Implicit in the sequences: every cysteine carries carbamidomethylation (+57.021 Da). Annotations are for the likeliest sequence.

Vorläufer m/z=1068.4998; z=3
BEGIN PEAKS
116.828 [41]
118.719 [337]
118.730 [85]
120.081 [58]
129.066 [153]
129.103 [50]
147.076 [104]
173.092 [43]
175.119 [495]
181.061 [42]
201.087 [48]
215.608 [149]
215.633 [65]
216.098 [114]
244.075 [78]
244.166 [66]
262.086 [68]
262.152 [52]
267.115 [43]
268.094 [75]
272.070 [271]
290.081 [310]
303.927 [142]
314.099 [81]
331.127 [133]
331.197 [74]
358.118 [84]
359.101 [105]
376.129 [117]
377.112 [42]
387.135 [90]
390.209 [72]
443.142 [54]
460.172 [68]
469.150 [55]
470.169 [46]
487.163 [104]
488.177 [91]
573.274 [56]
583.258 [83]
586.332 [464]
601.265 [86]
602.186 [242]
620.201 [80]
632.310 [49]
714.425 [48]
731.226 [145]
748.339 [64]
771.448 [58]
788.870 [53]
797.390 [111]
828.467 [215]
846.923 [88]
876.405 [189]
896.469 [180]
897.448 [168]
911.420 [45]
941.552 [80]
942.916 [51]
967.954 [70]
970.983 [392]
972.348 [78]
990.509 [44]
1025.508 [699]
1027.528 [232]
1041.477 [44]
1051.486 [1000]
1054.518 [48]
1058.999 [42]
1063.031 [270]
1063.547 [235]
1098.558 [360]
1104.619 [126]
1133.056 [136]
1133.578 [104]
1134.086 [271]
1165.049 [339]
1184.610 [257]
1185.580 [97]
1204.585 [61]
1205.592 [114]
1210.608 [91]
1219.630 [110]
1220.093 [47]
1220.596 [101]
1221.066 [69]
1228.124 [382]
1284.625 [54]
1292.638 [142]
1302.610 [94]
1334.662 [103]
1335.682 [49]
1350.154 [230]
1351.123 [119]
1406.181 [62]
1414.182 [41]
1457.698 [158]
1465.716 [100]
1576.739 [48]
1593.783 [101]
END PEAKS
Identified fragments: y1 +R 175.119 | y2 +S 262.152 | y3 +Q 390.209 | y5 +PV 586.332 | y6 +K 714.425 | y7 +G 771.448 | y8 +G 828.467 | y9 +L 941.552 | y10 +Y 1104.619 | y11 +D 1219.630 | y12 +D 1334.662 | y13 +M 1465.716 | y14 +Q 1593.783 | y14++ 797.390 | y15++ +V 846.923 | y16++ +T 897.448 | y17++ +F 970.983 | y18++ +I 1027.528 | y19++ +A 1063.031 | y20++ +A 1098.558 | y21++ +A 1134.086 | y22++ +T 1184.610 | y23++ +S 1228.124 | y24++ +E 1292.638 | y25++ +D 1350.154 | y26++ +Q 1414.182 | y27++ +S 1457.698 | b2 +EC 290.081 | b3 +S 377.112 | b5 +QD 620.201 | y14-NH3 1576.739 | y14-NH3++ 788.870 | y19-NH3++ 1054.518 | b2-H2O 272.070 | b3-H2O 359.101 | b4-H2O 487.163 | b5-H2O 602.186 | b6-H2O 731.226 | a2 262.086 | internal-TA 173.092 | internal-SQ 216.098 | internal-SQD 331.127 | internal-CSQ-H2O 358.118 | internal-CSQ 376.129 | internal-SQDE 460.172 | F immonium 120.081
Ranked matches:
  ECSQDESTAAAIFTVQMDDYLGGKPVQSR [strong]
Chemical formula: C134H211N37O50S2; Mass error: +7.1 ppm; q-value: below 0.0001; From protein: Scinderin (Scin, Q60604); Measured neutral mass: 3202.478 Da

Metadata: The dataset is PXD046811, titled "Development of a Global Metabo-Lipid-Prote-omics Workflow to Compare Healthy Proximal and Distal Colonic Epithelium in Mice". Organism(s): Mus musculus. The protein sample was treated with trypsin for digestion. The peptide ions were fragmented by HCD; the mass spectrometer was Q Exactive HF-X.